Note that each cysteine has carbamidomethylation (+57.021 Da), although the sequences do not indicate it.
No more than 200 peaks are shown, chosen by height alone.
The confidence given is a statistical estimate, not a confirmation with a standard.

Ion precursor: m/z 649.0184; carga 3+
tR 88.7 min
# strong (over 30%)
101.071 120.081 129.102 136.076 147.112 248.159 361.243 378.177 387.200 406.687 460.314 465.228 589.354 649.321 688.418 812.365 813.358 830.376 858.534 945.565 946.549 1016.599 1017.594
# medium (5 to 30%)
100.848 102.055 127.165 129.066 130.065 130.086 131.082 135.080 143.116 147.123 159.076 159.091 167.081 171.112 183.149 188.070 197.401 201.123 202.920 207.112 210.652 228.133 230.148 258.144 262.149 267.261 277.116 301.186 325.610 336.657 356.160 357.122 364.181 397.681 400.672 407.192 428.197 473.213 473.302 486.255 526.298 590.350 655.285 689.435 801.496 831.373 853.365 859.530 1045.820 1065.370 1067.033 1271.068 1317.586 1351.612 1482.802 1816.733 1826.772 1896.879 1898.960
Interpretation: QMNVQATGVASGLVEVITK [0.99]
Modifications: none
Monoisotopic mass: 1944.0350 Da
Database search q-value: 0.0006
Neutral mass: 1944.033 Da
Order not fixed by the main ion series: Q1-V4, Q5-G8
Fragment assignments: b8 (830.376), y9 (945.565), y8 (858.534), y10 (1016.599), y1 (147.112), y6 (688.418), y1-H2O (129.102), y2 (248.159), y5 (589.354), b8-H2O (812.365), b8-NH3 (813.358), y10 M+1 (1017.594), y3 (361.243), y4 (460.314), a1 (101.071), internal GVA (228.133), y7 (801.496), internal TGV (258.144), y8 M+1 (859.530), b8 M+1 (831.373), b6-NH3 (655.285), y1-NH3 (130.086), b4 (473.213), y2-H2O (230.148), immonium E (102.055), b3-NH3 (357.122)

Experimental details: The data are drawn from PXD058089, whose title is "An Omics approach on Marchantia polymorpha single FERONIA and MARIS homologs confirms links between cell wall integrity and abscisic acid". The specimen is from Marchantia polymorpha. Recorded for this sample: run type: fraction series; material: thallus with rhizoids; pooled conditions: Tak-1, Tak-2, Mpfer-1, Mpmri-1; extract: strong cation exchange fractionation; fraction: SCX fraction 5. Enzyme: trypsin. MS2 spectra: HCD, acquired on Q Exactive Plus.